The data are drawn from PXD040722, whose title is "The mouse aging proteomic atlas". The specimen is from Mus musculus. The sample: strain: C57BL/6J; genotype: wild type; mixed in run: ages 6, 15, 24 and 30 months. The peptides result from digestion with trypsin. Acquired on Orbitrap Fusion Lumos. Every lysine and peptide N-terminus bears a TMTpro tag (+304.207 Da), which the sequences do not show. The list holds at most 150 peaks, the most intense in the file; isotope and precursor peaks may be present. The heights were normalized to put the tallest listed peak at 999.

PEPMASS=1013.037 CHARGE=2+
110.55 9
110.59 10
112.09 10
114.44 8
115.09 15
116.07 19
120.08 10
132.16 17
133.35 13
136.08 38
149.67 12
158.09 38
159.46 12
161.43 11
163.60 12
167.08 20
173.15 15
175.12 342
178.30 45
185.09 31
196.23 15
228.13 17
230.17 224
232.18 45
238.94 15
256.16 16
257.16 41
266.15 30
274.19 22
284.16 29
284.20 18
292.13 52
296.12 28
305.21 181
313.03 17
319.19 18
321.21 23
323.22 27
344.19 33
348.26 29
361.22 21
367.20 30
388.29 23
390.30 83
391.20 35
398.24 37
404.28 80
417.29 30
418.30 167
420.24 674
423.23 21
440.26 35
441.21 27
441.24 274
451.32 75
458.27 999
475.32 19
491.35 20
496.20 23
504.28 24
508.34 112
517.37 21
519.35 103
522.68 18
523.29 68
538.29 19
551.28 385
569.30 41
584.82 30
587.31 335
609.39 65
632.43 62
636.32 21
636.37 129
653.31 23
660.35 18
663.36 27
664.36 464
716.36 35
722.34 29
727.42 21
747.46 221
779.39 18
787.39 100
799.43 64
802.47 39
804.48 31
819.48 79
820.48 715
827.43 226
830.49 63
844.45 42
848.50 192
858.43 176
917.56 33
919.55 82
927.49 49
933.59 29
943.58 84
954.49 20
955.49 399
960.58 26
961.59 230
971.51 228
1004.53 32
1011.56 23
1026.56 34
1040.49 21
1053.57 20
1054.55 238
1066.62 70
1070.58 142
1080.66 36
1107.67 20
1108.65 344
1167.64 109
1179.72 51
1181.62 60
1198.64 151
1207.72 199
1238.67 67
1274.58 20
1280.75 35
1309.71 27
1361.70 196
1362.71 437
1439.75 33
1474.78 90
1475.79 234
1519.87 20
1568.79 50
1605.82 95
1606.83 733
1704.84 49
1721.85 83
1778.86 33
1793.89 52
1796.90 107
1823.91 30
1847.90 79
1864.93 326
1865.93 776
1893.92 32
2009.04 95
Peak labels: 175.12 -> y1 +R; 274.19 -> y2 +V; 361.22 -> y3 +S; 458.27 -> y4 +P; 587.31 -> y5 +E; 716.36 -> y6 +E; 787.39 -> y7 +A; 858.43 -> y8 +A; 971.51 -> y9 +L; 1070.58 -> y10 +V; 1198.64 -> y11 +Q; 1361.70 -> y12 +Y; 1474.78 -> y13 +L; 1605.82 -> y14 +M; 420.24 -> b1 +D; 551.28 -> b2 +M; 664.36 -> b3 +L; 827.43 -> b4 +Y; 955.49 -> b5 +Q; 1054.55 -> b6 +V; 1167.64 -> b7 +L; 1238.67 -> b8 +A; 1309.71 -> b9 +A; 158.09 -> y1-NH3; 257.16 -> y2-NH3; 344.19 -> y3-NH3; 440.26 -> y4-H2O; 441.24 -> y4-NH3; 569.30 -> y5-H2O; 954.49 -> y9-NH3; 1181.62 -> y11-NH3; 523.29 -> a2; 636.37 -> a3; 799.43 -> a4; 927.49 -> a5; 1026.56 -> a6; 1004.53 -> parent-NH3++; 167.08 -> int PS-H2O; 185.09 -> int PS; 228.13 -> int QV; 256.16 -> int LAA; 266.15 -> int PSV-H2O; 284.16 -> int PSV; 284.20 -> int VLA; 292.13 -> int YQ; 391.20 -> int YQV; 504.28 -> int LYQV; 112.09 -> immonium R-NH3; 136.08 -> immonium Y; 305.21 -> intact tag
Ranked matches:
  DMLYQVLAAEEPSVR, probability 0.99
Molecular formula: C83[13C]7H146N20[15N]2O28S
Share of listed intensity explained: 47%
Source protein: Sepiapterin reductase (Spr, Q64105)
Measured neutral mass: 2024.059 Da